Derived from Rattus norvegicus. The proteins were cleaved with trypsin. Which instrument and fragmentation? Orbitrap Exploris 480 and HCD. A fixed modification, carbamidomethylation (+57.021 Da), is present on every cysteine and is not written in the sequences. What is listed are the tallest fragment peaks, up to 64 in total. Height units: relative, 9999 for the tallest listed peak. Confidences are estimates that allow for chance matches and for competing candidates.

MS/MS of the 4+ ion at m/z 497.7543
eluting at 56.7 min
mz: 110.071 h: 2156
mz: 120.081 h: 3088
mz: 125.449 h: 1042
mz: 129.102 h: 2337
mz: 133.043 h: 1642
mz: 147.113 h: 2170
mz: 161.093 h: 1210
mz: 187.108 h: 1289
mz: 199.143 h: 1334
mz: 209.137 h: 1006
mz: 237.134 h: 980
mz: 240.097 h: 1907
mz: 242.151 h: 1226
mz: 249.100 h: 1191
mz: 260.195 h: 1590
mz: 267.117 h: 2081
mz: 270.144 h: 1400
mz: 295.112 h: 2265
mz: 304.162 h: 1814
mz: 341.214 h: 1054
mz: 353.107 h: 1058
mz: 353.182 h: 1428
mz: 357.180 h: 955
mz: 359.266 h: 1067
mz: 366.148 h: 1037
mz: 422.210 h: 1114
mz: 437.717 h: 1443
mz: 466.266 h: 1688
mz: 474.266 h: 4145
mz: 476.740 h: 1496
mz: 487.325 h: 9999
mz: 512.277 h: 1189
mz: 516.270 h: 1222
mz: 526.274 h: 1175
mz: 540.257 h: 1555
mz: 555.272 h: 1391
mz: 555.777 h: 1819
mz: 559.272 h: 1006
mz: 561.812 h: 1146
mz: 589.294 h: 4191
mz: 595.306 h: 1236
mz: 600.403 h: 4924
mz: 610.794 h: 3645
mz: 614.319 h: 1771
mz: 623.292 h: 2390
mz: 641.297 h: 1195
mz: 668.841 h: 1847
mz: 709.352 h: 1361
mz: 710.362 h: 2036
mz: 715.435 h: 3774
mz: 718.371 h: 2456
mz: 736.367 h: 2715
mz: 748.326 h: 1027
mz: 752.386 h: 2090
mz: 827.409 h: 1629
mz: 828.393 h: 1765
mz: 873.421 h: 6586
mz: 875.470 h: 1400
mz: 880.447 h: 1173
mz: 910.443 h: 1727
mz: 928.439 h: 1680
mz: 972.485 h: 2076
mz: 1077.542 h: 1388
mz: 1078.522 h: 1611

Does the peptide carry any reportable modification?
No reportable modification.

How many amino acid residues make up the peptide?
19 residues.

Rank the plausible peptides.
1) STVPHAYATANCDLGAVLK 98%

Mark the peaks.
imm. H 110.071, y1-H2O 129.102, imm. C(cam) 133.043, y1 147.113, a2 161.093, int LGA 242.151, y2 260.195, b3-H2O 270.144, int DLGA 357.180, y3 359.266, y5 487.325, int PHAYA 540.257, y6 600.403, y7 715.435, b8 827.409, y8 875.470, b9-H2O 910.443, b9 928.439, y9-NH3 972.485

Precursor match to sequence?
Against the calculated m/z of 497.7531, the error is +2.4 ppm.